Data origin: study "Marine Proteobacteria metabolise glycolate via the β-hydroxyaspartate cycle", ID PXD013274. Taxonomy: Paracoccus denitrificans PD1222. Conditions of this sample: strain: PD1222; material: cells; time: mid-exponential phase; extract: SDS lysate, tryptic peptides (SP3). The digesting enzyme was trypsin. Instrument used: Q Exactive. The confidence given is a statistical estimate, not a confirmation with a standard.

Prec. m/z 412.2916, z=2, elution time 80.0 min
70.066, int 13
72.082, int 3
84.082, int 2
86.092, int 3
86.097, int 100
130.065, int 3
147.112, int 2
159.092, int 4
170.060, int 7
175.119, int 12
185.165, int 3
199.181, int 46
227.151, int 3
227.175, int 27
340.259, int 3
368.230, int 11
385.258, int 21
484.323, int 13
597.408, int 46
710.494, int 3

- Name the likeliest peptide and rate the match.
  1) LLLVPIR: 99%

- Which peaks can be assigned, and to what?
  70.066: imm(P)
72.082: imm(V)
86.097: imm(L/I)
175.119: y1
199.181: a2
227.175: b2
340.259: b3
368.230: y3-NH3
385.258: y3
484.323: y4
597.408: y5
710.494: y6

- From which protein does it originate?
  histidine kinase (Pden_0871, A1B0D8), residues 182 to 188.

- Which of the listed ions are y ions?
  y1, y3, y4, y5 and y6.

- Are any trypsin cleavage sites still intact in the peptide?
  Zero.

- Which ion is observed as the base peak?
  mz=86.097; ion=imm(L/I); description=the immonium ion of leucine or isoleucine